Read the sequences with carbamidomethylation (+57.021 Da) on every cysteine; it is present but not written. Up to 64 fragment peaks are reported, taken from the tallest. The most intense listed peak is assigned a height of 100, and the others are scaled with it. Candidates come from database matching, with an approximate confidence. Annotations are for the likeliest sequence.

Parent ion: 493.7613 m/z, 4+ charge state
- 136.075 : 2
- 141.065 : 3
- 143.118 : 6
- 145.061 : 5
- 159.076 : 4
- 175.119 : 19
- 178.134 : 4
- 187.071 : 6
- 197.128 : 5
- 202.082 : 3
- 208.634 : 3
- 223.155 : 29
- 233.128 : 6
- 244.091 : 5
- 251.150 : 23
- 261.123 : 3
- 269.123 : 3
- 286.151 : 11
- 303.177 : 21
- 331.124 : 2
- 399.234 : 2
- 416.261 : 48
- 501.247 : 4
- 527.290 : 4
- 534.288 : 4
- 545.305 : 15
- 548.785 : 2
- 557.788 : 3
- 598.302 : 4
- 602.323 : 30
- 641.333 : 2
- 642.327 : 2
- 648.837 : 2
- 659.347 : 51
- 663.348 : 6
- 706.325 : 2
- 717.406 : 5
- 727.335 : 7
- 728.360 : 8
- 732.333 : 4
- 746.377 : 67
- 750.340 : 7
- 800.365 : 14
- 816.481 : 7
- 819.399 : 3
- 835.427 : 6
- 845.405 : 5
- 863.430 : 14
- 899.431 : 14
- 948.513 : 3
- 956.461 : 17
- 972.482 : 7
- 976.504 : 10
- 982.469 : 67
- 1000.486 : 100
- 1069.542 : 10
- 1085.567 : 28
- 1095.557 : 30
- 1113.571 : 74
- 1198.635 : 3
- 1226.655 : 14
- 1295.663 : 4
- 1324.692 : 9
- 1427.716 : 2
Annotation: y1 175.12, y2 303.18, y3 416.26, y3++ 208.63, y4 545.31, y5 602.32, y6 659.35, y7 746.38, b2 251.15, b6 800.37, b7 899.43, b8 1000.49, b9 1113.57, b10 1226.66, b13 1427.72, b15++ 835.43, y2-NH3 286.15, y3-NH3 399.23, y4-H2O 527.29, y6-H2O 641.33, y6-NH3 642.33, y7-H2O 728.36, b8-H2O 982.47, b9-H2O 1095.56, b11-H2O 1295.66, b11-NH3++ 648.84, a2 223.16, a9 1085.57, internal SG 145.06, internal GE-CO 159.08, internal GE 187.07, internal SGG 202.08, internal GGE 244.09, internal SGGE 331.12, immonium Y 136.08
Best match: HIYDRDVTLLSGGELQR
ID confidence: 0.99
PTMs: none | Chemical formula: C85H138N26O28 | Mass error: -0.7 ppm | Share of listed intensity explained: 81% | Backbone bonds with an ion: 12 of 16 | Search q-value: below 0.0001 | Protein: ABC transporter domain-containing protein (SMACR_02792, A0A8S8ZVH1) | Residues: 113-129 | Species: Sordaria macrospora | Observed mass: 1971.016 Da | Order taken from the database: H1-I2, Y3-D6

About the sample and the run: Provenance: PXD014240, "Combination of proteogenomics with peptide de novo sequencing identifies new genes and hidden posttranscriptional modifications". Derived from Sordaria macrospora. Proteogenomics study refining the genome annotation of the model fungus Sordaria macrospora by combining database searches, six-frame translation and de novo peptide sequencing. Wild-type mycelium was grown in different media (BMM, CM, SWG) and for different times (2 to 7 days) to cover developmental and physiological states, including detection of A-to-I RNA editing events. Experimental condition: strain: R19027 (wild type); genotype: wild type; genome: PRJNA391581; material: mycelium; time: 7 days; medium: BMM liquid medium; method: trypsin digestion, pH 8. enzyme=trypsin.